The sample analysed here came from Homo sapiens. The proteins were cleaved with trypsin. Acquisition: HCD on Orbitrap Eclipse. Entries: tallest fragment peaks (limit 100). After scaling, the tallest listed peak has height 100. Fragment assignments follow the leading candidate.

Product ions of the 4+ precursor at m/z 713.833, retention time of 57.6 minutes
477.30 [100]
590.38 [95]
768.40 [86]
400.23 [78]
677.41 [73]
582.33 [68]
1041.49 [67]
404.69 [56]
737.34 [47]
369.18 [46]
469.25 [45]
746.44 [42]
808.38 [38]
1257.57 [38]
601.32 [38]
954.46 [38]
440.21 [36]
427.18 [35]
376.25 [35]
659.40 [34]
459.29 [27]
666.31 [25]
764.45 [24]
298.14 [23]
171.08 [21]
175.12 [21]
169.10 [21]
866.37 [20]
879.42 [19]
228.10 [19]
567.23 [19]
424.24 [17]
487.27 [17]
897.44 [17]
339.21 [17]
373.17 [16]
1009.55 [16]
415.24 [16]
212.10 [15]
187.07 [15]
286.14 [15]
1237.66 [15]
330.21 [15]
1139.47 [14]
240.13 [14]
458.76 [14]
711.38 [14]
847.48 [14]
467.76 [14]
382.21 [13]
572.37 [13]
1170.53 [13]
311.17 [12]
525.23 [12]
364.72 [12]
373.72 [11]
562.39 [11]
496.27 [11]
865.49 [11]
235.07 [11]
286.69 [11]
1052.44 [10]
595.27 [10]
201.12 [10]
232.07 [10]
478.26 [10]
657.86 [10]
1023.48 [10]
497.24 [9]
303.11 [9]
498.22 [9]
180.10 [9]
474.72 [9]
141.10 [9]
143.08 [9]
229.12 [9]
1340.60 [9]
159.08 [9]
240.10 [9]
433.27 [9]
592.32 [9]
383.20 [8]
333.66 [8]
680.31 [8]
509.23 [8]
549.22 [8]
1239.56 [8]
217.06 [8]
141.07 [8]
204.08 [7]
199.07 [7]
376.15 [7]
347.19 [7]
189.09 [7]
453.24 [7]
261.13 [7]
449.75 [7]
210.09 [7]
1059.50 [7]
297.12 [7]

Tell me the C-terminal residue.
It is arginine (R).

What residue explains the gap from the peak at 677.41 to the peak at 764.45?
Here the gap is 87.04, a match for serine (S) with its residue mass of 87.03.

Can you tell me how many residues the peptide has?
Length: 24 residues.

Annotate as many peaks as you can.
int(GE-CO) (159.08); int(ST-H2O) (171.08); y1 (175.12); int(GE) (187.07); int(ST) (189.09); int(LS) (201.12); int(M[+15.9949]S-H2O) (217.06); int(LD) (229.12); int(M[+15.9949]S) (235.07); int(LM[+15.9949]) (261.13); int(GLD) (286.14); int(SGLD) (373.17); int(DLM[+15.9949]) (376.15); b1 (376.25); y3-NH3 (383.20); y3 (400.23); b2-H2O (459.29); y4-H3PO4 (469.25); b2 (477.30); y4-H2O (549.22); a3 (562.39); y4 (567.23); b3-H2O (572.37); y5-H3PO4 (582.33); b3 (590.38); b4-H2O (659.40); b4 (677.41); y5 (680.31); y6-H3PO4 (711.38); b5-H2O (746.44); b5 (764.45); y7-H3PO4 (768.40); b6-H2O (847.48); b6 (865.49); y7 (866.37); y8-H3PO4 (897.44); y9-H3PO4 (954.46); b8 (1009.55); y10-H3PO4 (1041.49); y9 (1052.44); y10 (1139.47); y11-H3PO4 (1170.53); b10 (1237.66); y12-H3PO4 (1257.57)

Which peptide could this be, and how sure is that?
[+304.2071]-ATLSSTSGLDLM[+15.9949]SESGEGEIS[+79.9663]PQR
Confidence in the match: very high, 99%
Alternative assignments: none

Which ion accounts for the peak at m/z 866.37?
The annotation at m/z 866.37 is y7, which stands for the last 7 residues (GEISPQR), charge 1+.

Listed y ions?
y1, y3, y4, y5, y7, y9 and y10.